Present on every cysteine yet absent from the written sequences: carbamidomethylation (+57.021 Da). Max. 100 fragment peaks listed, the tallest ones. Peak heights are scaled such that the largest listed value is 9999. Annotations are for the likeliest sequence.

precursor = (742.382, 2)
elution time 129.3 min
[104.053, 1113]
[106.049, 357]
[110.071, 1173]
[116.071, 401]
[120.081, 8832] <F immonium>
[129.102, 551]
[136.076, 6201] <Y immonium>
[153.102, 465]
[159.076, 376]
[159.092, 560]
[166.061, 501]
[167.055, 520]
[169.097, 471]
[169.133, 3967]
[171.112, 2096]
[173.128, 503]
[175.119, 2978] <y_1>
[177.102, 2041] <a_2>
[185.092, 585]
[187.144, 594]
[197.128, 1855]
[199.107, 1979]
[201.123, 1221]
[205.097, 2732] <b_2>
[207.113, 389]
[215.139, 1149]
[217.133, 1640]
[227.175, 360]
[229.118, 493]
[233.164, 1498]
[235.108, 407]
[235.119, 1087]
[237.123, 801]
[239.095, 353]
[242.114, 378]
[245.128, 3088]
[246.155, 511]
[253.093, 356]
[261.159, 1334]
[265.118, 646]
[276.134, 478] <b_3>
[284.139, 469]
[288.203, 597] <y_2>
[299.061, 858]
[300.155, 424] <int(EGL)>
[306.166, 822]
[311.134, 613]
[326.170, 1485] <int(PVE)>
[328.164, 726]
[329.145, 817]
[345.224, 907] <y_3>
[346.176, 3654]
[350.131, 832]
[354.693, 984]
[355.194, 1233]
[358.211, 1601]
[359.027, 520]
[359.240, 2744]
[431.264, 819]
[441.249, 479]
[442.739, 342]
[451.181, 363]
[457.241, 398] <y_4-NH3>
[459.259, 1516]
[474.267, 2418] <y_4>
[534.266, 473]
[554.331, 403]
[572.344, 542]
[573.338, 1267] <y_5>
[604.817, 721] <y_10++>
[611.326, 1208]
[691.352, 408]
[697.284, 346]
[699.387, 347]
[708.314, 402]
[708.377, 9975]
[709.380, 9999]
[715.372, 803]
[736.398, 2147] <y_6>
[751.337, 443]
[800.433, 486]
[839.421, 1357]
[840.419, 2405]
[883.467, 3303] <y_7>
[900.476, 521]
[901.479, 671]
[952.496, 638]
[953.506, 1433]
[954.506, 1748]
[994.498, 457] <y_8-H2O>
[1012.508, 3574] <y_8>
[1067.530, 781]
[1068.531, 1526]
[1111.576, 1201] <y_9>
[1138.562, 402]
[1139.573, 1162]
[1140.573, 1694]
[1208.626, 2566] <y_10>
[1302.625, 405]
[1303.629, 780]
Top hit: GFAPVEFYVEGLR [high]
Modifications: none | Molecular formula: C71H102N16O19 | Calculated monoisotopic mass: 1482.7507 Da | Intensity explained: 32% | Protein: Glyceronephosphate O-acyltransferase 2 (gnpat2, A0A8P4GG48) | Location: 218-230

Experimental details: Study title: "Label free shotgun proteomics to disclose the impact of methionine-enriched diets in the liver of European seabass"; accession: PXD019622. The biological material was derived from Dicentrarchus labrax. Sample conditions: material: liver; time: 85 days of feeding. Enzyme used for proteolysis: trypsin. Spectrometer: Q Exactive.